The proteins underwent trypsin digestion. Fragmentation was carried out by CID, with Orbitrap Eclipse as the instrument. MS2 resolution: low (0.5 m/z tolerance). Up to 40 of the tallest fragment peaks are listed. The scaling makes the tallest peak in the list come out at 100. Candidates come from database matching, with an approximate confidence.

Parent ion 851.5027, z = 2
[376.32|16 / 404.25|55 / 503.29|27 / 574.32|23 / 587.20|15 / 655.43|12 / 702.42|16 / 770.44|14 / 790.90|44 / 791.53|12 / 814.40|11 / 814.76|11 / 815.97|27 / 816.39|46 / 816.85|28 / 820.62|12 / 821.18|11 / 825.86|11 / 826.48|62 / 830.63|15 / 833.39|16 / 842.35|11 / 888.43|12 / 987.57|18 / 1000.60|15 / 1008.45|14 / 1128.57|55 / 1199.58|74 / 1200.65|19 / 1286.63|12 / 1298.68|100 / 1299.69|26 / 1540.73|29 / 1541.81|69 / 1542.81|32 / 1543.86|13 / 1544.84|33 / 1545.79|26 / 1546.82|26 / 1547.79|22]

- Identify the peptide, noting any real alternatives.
  1) [+304.2071]-VVAGAGEVWLIGAR: secure, 99%

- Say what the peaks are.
  m/z 1298.68: y13
m/z 1199.58: y12
m/z 1128.57: y11
m/z 404.25: b1
m/z 503.29: b2
m/z 1299.69: y13 M+1
m/z 574.32: b3
m/z 1200.65: y12 M+1
m/z 987.57: b8
m/z 702.42: b5
m/z 376.32: a1
m/z 1000.60: y9
m/z 1286.63: b10
m/z 888.43: b7
m/z 814.40: y7
m/z 842.35: p-18(2+)

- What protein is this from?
  LigA protein (KY5_0093c, A0A291Q0D9), residues 146 to 159.

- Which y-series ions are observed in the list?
  y7, y9, y11, y12 and y13.